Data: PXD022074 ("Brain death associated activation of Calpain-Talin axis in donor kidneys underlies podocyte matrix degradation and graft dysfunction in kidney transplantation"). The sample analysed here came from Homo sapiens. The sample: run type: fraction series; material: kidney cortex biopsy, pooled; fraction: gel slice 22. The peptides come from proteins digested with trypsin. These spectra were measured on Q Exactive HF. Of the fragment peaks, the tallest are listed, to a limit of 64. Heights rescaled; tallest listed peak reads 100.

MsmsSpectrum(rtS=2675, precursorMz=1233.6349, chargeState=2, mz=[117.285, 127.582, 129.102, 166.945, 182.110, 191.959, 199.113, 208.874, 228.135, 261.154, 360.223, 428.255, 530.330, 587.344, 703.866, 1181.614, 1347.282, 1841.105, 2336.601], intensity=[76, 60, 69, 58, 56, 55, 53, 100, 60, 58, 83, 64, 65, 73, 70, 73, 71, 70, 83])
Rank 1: TVGAVALDC[Carbamidomethyl]KGNVAYATSTGGIVNK
Reliability: 0.90
Mods: carbamidomethylation on C9; Calculated mass: 2465.2584 Da; Explained intensity: 42%; Source protein: Isoaspartyl peptidase/L-asparaginase (ASRGL1, Q7L266); Residues: 168-192
Peak identities: {"129.102": "y1-H2O", "228.135": "int(VGA)", "261.154": "y2", "360.223": "y3", "428.255": "b5", "530.330": "y5", "587.344": "y6", "1181.614": "y12"}